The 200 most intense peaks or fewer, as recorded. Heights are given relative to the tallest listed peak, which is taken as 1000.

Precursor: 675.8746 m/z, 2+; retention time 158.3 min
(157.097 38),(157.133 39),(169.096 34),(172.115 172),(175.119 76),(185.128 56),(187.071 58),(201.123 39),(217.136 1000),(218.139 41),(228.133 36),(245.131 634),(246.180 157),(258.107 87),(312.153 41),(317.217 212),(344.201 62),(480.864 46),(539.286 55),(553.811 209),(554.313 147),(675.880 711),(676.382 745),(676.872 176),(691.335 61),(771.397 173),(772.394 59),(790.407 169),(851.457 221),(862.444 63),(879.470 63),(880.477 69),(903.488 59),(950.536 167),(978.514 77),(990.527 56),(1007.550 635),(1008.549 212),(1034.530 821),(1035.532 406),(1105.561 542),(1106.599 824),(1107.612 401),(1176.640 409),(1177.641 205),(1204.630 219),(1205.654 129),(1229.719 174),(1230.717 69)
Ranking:
* MLVGVNVLADAVK + a sodium ion in place of a proton (+21.982 Da) (site open) (prob. 90%)
Protein: Chaperonin GroEL (groEL, P30718)
Organism: Pseudomonas aeruginosa
Fragment annotation: 157.097: VG internal | 157.133: LA-CO internal | 185.128: LA internal | 217.136: a2 | 218.139: a2 iso1 | 245.131: b2 | 246.180: y2 | 317.217: y3 | 344.201: b3 | 553.811: y11(2+) | 554.313: y11(2+) iso1 | 851.457: y8 | 950.536: y9 | 990.527: y10-NH3 | 1007.550: y10 | 1008.549: y10 iso1 | 1034.530: b10 | 1035.532: b10 iso1 | 1105.561: b11 | 1106.599: y11 | 1107.612: y11 iso1 | 1176.640: a12 | 1177.641: a12 iso1 | 1204.630: b12

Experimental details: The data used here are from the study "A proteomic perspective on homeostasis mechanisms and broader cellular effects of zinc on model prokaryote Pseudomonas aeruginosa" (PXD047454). The sample was sourced from Pseudomonas aeruginosa PAO1. Cell pellets lysed in HEPES/SDS, benzonase, DTT/iodoacetamide, magnetic bead (SP3-like) clean-up, trypsin digestion; C18 nanoLC 240-min gradient on Q Exactive, DDA top10 and DIA 24 m/z windows. Sample conditions: material: cells; medium: M9 minimal medium; time: 16 h (mid-log phase). The proteins had been digested by trypsin. Acquisition was done on Q Exactive.